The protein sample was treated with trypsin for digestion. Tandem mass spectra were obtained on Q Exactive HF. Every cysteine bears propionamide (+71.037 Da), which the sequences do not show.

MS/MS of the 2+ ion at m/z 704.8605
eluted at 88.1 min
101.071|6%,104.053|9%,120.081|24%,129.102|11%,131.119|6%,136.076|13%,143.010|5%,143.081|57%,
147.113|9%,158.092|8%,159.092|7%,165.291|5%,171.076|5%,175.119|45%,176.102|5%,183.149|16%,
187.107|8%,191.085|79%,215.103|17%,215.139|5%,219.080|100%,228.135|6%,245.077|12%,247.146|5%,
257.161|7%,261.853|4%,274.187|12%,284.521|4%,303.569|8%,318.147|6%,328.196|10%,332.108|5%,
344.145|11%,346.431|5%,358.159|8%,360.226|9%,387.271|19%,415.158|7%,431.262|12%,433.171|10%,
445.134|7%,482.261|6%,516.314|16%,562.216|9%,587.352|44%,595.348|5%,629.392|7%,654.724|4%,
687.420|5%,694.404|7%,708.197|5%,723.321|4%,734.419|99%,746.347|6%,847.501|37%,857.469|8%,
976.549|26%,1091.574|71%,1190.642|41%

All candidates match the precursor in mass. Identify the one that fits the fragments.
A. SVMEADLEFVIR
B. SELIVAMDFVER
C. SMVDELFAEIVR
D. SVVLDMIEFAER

C
b and y ions matched in the spectrum: 6 for A, 1 for B, 14 for C and 2 for D.

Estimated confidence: confident
Annotated peaks: b(2) 219.08; y(6) 734.42; a(2) 191.09; y(9) 1091.57; y(1) 175.12; y(5) 587.35; y(10) 1190.64; y(7) 847.50; y(8) 976.55; immonium F 120.08; y(3) 387.27; internal VD 215.10; y(4) 516.31; y(2) 274.19; internal DE 245.08; internal VDE 344.15; b(4) 433.17; immonium M 104.05; b(5) 562.22; internal VD-CO 187.11; y(1)-NH3 158.09; internal DEL 358.16; y(2)-NH3 257.16; b(3) 318.15